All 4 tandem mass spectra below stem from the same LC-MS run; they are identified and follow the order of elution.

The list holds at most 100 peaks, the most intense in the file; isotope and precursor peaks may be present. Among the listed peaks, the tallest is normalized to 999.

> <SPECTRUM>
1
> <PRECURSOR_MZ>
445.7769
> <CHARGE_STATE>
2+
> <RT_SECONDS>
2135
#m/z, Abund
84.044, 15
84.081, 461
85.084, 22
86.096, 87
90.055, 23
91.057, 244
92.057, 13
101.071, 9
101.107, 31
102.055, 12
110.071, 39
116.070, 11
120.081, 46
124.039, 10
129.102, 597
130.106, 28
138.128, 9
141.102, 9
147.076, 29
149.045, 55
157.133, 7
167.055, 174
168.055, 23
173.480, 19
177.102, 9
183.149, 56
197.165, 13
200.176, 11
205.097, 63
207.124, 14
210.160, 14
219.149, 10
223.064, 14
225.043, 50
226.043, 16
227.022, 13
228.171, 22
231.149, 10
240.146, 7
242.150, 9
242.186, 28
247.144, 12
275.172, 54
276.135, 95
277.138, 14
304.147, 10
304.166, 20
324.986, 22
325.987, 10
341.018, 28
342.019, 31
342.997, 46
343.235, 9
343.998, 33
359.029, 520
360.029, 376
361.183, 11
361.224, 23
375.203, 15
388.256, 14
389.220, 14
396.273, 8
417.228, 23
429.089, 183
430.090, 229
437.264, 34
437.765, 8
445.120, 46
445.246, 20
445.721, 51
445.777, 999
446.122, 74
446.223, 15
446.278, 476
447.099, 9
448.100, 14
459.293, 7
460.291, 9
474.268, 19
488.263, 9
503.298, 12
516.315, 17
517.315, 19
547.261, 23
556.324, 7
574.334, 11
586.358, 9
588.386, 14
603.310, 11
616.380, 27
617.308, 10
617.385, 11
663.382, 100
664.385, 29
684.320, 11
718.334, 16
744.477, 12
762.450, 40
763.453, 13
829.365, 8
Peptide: KVFGALKGA
How sure: 90%
Other candidates: none
PTMs: none | Calculated mass: 889.5385 Da | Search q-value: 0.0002 | Residues the ladder does not order: none
Ion assignments:
84.08 → imm. K-NH3
85.08 → imm. K-NH3 isotope
86.10 → imm. L/I
90.06 → y1+
101.11 → a1+
120.08 → imm. F
147.08 → y2+
200.18 → a2+
210.16 → b2-H2O+
228.17 → b2+
275.17 → y3+
388.26 → y4+
437.26 → p-NH3++
437.77 → p-NH3++ isotope
445.78 → p++
446.28 → p++ isotope
459.29 → y5+
503.30 → b5+
516.32 → y6+
588.39 → a6+
616.38 → b6+
617.39 → b6+ isotope
663.38 → y7+
664.39 → y7+ isotope
744.48 → b7+
762.45 → y8+
763.45 → y8+ isotope

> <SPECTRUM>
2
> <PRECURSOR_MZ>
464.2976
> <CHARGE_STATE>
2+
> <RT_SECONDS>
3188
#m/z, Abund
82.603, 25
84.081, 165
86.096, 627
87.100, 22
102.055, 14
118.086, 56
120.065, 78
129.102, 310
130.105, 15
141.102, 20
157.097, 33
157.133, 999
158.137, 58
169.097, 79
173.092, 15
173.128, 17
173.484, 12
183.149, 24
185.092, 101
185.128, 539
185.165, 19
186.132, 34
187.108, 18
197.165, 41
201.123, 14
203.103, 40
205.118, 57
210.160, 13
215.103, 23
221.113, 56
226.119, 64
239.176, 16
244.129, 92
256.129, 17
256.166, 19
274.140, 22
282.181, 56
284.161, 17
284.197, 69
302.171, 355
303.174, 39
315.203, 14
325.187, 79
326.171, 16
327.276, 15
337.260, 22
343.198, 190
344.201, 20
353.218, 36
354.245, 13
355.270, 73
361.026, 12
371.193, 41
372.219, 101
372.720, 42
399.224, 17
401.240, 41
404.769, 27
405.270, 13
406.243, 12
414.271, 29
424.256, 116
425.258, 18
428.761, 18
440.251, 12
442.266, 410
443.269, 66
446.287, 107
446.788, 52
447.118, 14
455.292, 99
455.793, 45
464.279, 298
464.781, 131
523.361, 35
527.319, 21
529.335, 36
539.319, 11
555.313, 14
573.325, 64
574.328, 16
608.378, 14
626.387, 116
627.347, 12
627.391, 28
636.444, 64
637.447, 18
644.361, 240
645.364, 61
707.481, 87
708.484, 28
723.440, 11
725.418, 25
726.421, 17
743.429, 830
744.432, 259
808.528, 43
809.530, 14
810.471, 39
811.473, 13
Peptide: KIIPAIATT
How sure: 99%
Other candidates: none
PTMs: none | Calculated mass: 926.5801 Da | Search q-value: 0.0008 | Residues the ladder does not order: K1-I3, P4-A5
Ion assignments:
84.08 → imm. K-NH3
86.10 → imm. L/I
87.10 → imm. L/I isotope
102.06 → y1-H2O+
120.07 → y1+
203.10 → y2-H2O+
221.11 → y2+
274.14 → y3-H2O+
327.28 → a3+
337.26 → b3-H2O+
354.25 → b7++
355.27 → b3+
404.77 → b8++
405.27 → b8++ isotope
455.29 → p-H2O++
455.79 → p-H2O++ isotope
523.36 → b5+
555.31 → y6-H2O+
573.33 → y6+
574.33 → y6+ isotope
636.44 → b6+
637.45 → b6+ isotope
707.48 → b7+
708.48 → b7+ isotope
808.53 → b8+
809.53 → b8+ isotope
Another precursor seems to contribute: AIVDKVPSV (2+, m/z 464.28): y1+ 118.09, b2+ 185.13, y2+ 205.12, b3+ 284.20, y3+ 302.17, b4+ 399.22, y4+ 401.24, b5+ 527.32, y5+ 529.34, b6+ 626.39, y6+ 644.36, b7+ 723.44, y7+ 743.43, b8+ 810.47

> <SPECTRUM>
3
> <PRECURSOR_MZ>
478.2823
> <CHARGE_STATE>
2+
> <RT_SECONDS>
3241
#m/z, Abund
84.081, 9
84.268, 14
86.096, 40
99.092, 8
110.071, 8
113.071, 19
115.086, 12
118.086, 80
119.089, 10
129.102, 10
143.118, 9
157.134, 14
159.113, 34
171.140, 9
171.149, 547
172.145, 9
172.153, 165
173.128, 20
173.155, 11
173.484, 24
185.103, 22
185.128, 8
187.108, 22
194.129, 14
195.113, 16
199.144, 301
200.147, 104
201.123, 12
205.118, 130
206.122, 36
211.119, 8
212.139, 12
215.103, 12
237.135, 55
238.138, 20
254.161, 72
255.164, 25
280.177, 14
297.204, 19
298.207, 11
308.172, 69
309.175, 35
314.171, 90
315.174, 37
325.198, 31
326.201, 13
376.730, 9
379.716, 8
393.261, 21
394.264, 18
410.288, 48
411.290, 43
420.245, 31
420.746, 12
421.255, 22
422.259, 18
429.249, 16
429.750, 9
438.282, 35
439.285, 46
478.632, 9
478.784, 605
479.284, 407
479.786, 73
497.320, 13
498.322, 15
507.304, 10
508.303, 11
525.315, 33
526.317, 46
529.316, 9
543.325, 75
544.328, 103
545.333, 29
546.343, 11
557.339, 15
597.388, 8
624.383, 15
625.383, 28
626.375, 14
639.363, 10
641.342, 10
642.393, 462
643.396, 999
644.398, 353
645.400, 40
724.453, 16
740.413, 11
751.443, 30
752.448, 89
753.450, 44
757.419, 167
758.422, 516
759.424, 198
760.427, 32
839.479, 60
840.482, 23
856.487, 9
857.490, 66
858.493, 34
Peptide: VVDPRAISV
How sure: 98%
Other candidates: none
PTMs: none | Calculated mass: 954.5498 Da | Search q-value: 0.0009 | Residues the ladder does not order: P4-I7
Ion assignments:
86.10 → imm. L/I
118.09 → y1+
119.09 → y1+ isotope
171.15 → a2+
172.15 → a2+ isotope
173.16 → a2+ 2nd isotope
187.11 → y2-H2O+
199.14 → b2+
200.15 → b2+ isotope
205.12 → y2+
206.12 → y2+ isotope
314.17 → b3+
315.17 → b3+ isotope
325.20 → PRA internal
326.20 → PRA internal isotope
438.28 → PRAI internal
525.32 → PRAIS internal
624.38 → y6-H2O+
642.39 → y6+
751.44 → b7+
757.42 → y7+
856.49 → y8+

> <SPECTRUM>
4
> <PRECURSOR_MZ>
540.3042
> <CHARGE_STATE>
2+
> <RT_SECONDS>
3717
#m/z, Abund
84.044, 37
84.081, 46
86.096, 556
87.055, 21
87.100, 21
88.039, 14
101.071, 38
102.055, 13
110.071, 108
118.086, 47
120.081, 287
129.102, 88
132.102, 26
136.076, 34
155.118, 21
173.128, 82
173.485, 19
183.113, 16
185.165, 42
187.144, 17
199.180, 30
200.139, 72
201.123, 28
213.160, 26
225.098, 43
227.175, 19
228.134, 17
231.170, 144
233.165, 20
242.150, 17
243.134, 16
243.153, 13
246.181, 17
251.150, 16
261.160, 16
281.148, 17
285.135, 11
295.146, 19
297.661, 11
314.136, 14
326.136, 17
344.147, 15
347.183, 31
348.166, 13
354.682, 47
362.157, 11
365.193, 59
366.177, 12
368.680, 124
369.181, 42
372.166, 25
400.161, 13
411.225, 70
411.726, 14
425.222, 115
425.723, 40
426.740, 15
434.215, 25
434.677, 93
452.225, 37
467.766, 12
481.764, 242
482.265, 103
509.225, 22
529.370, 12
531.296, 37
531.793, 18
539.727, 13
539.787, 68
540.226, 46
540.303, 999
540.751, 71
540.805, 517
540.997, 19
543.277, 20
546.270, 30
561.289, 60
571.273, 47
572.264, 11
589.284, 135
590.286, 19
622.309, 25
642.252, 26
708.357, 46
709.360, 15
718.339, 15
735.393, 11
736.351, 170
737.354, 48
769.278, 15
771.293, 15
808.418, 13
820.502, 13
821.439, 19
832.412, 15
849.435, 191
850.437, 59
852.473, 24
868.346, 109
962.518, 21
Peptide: NLHSHFILV
How sure: 99%
Other candidates: none
PTMs: none | Calculated mass: 1078.5924 Da | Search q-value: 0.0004 | Residues the ladder does not order: N1-L2
Ion assignments:
86.10 → imm. L/I
87.06 → a1+
87.10 → imm. L/I isotope
110.07 → imm. H
118.09 → y1+
120.08 → imm. F
199.18 → IL-CO internal
200.14 → a2+
213.16 → y2-H2O+
225.10 → HS internal
227.18 → IL internal
228.13 → b2+
231.17 → y2+
233.17 → FI-CO internal
251.15 → LH internal
261.16 → FI internal
285.14 → HF internal
295.15 → b5++
344.15 → HSH-H2O internal
347.18 → b3-H2O+
348.17 → b3-NH3+
362.16 → HSH internal
365.19 → b3+
368.68 → b6++
369.18 → b6++ isotope
372.17 → SHF internal
425.22 → b7++
425.72 → b7++ isotope
426.74 → y7++
434.22 → b4-H2O+
452.23 → b4+
481.76 → b8++
482.27 → b8++ isotope
509.23 → HSHF internal
531.30 → p-H2O++
531.79 → p-H2O++ isotope
540.30 → p++
540.81 → p++ isotope
561.29 → a5+
571.27 → b5-H2O+
589.28 → b5+
590.29 → b5+ isotope
708.36 → a6+
709.36 → a6+ isotope
718.34 → b6-H2O+
736.35 → b6+
737.35 → b6+ isotope
821.44 → a7+
832.41 → b7-NH3+
849.44 → b7+
850.44 → b7+ isotope
852.47 → y7+
962.52 → b8+

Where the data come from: The sample originates from Homo sapiens. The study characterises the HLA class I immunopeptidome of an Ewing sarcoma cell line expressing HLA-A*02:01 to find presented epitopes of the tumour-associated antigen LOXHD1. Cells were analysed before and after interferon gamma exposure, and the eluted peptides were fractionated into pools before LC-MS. Sample conditions: run type: fraction series; strain: SK-N-MC expressing HLA-A*02:01; material: cells; health: Ewing sarcoma; treatment: interferon gamma; dose: 100 IU/mL; time: 24 h; extract: HLA class I peptides (bb7.2 immunoprecipitation); fraction: 6. Protease treatment was omitted before the peptides were measured. Spectra were acquired by HCD fragmentation; the instrument was Orbitrap Fusion.